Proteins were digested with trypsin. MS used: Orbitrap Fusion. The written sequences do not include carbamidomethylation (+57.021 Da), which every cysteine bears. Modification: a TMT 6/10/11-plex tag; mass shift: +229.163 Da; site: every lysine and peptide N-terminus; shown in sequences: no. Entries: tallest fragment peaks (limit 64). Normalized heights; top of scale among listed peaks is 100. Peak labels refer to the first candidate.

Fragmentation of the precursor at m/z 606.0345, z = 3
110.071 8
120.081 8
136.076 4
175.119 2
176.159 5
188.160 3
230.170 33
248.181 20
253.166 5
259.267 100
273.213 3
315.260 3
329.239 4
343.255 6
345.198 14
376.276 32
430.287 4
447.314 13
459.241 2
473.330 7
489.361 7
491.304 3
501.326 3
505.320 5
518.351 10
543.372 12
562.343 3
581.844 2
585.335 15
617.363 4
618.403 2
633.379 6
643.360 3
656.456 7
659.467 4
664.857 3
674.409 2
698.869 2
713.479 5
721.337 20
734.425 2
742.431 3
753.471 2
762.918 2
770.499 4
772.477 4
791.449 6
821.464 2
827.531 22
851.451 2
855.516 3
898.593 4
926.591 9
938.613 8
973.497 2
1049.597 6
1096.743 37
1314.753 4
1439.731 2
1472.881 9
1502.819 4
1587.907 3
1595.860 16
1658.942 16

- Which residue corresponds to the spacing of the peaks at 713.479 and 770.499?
  It works out to 57.020, which fits glycine (G) (residue mass 57.021).

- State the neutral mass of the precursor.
  A neutral mass of 1815.082 Da follows from (m/z − 1.00728) × 3.

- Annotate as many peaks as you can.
  376.276 is y1, 447.314 is y2, 518.351 is y3, 633.379 is y4, 734.425 is y5, 791.449 is y6, 329.239 is b1, 430.287 is b2, 543.372 is b3, 656.456 is b4, 713.479 is b5, 770.499 is b6, 926.591 is b8, 501.326 is y3-17, 898.593 is a8, 230.170 is tag ion

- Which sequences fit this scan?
  VTIIGGGVVGTN(+0.98)AAK
Match confidence: 0.99
Also possible: none

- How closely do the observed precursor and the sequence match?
  m/z (calc) = 606.0363; error = -3.0 ppm.

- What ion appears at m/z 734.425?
  The peak at m/z 734.425 belongs to y5, i.e. the last 5 residues (TNAAK), charge 1+.

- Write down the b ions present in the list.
  b1, b2, b3, b4, b5, b6 and b8.